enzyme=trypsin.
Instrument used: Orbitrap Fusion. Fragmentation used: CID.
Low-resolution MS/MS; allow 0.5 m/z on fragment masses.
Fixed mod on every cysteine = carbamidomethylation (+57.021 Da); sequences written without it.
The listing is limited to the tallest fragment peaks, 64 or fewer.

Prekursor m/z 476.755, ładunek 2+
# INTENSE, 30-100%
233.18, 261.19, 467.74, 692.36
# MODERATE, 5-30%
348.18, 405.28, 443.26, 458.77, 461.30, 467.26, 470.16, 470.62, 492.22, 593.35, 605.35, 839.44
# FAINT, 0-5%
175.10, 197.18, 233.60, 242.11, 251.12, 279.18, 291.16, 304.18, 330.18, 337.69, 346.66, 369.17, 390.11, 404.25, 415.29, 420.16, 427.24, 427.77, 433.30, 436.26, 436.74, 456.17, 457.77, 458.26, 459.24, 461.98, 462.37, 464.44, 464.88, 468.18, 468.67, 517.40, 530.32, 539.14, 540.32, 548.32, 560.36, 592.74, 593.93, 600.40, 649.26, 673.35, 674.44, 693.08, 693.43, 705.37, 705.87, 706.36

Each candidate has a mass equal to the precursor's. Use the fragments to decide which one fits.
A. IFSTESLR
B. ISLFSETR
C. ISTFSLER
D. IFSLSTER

D.

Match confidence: 99%
Assignments: 233.18 [a2+], 261.19 [b2+], 348.18 [b3+], 405.28 [y3+], 443.26 [b4-H2O+], 461.30 [b4+], 467.74 [precursor-H2O++], 492.22 [y4+], 548.32 [b5+], 605.35 [y5+], 674.44 [y6-H2O+], 692.36 [y6+], 839.44 [y7+]